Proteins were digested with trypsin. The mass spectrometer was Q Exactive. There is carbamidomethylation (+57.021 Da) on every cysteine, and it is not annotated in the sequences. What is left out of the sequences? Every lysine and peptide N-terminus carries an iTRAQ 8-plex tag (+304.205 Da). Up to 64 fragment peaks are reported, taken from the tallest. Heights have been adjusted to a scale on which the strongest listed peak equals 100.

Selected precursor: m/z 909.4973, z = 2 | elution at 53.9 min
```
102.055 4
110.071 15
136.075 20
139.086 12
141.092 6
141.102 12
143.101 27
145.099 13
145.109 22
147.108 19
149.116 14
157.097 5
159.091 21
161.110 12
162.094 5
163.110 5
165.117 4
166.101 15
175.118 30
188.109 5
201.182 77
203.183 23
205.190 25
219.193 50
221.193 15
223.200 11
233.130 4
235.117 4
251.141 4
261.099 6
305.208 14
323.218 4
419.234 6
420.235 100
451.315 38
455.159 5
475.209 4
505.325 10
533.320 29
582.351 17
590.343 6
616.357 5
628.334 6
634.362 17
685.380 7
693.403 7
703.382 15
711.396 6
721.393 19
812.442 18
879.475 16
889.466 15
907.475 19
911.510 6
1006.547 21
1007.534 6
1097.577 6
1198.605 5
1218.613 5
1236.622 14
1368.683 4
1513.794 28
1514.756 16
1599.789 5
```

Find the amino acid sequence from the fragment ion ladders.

The precursor at m/z 909.4973, charge 2+, has a neutral mass of 1816.980 Da.

y fragments, read from the C-terminus, starting with one water and one proton (19.018):
y1 451.315: +432.297 = K(+304.21)
y2 582.351: +131.036 = M
y3 711.396: +129.045 = E
y4 812.442: +101.046 = T
y5 911.510: +99.068 = V
y6 1097.577: +186.067 = W
MH+ minus the last y ion: 720.41 = an unresolved gap

Reading the b ions from the N-terminus, with a proton (1.007) as the start:
b1 420.235: +419.228 = D with the terminal +304.21
b2 533.320: +113.085 = L/I
b3 634.362: +101.042 = T
b4 721.393: +87.031 = S
b5 907.475: +186.082 = W
b6 1006.547: +99.072 = V
b8 1236.622: +230.075 = tentatively E + T, order unknown
How far from the last b ion to MH+ minus water? 563.35 = tentatively K(+304.21) + M, order unknown

DLTSWVTEMK is the matched peptide, and its calculated mass is 1816.985 Da. The steps do not tell L from I, so the letters chosen there are not shown by the ladders.

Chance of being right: 0.99
Identified fragments: 102.06 -> imm(E); 159.09 -> imm(W); 305.21 -> cleaved tag; 420.24 -> b1; 451.32 -> y1; 505.33 -> a2; 533.32 -> b2; 582.35 -> y2; 616.36 -> b3-H2O; 634.36 -> b3; 693.40 -> a4; 703.38 -> b4-H2O; 711.40 -> y3; 721.39 -> b4; 812.44 -> y4; 879.48 -> a5; 889.47 -> b5-H2O; 907.48 -> b5; 911.51 -> y5; 1006.55 -> b6; 1097.58 -> y6; 1218.61 -> b8-H2O; 1236.62 -> b8